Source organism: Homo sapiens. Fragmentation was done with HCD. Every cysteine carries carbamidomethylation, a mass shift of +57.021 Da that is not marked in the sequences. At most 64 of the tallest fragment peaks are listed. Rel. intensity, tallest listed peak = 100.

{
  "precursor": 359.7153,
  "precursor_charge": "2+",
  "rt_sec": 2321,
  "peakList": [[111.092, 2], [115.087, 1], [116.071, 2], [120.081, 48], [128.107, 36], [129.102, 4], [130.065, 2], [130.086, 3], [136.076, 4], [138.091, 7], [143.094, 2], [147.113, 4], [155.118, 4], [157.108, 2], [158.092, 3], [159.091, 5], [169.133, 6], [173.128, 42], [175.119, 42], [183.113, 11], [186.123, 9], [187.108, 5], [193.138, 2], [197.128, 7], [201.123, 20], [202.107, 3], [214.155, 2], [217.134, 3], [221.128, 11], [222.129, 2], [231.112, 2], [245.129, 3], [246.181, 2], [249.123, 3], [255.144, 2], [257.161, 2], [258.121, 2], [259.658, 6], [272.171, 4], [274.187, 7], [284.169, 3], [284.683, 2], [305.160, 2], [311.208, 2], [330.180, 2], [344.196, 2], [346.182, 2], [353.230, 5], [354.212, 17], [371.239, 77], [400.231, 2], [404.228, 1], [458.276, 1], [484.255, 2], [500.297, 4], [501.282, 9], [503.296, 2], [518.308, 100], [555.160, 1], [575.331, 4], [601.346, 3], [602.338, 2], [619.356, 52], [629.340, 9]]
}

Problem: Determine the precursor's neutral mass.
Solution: A neutral mass of 717.416 Da follows from (m/z − 1.00728) × 2.

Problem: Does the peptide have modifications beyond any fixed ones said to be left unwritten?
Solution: No, nothing to report.

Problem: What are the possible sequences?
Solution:
1. VTFPVR - high, 99%

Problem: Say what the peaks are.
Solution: 120.081 -> immonium F | 157.108 -> y1-H2O | 158.092 -> y1-NH3 | 169.133 -> internal PV-CO | 173.128 -> a2 | 175.119 -> y1 | 183.113 -> b2-H2O | 197.128 -> internal PV | 201.123 -> b2 | 217.134 -> internal FP-CO | 221.128 -> internal TF-CO | 231.112 -> internal TF-H2O | 245.129 -> internal FP | 249.123 -> internal TF | 257.161 -> y2-NH3 | 259.658 -> y4 2+ | 274.187 -> y2 | 330.180 -> b3-H2O | 344.196 -> internal FPV | 353.230 -> y3-H2O | 354.212 -> y3-NH3 | 371.239 -> y3 | 500.297 -> y4-H2O | 501.282 -> y4-NH3 | 518.308 -> y4 | 601.346 -> y5-H2O | 619.356 -> y5

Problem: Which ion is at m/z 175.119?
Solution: Identity of m/z 175.119: y1 - the last residue (R), charge 1+.

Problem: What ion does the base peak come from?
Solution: The peak at m/z 518.308 is the ion y4, which here means the last 4 residues (FPVR), charge 1+.

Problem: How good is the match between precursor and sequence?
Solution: A theoretical m/z of 359.7160 puts the error at -1.8 ppm.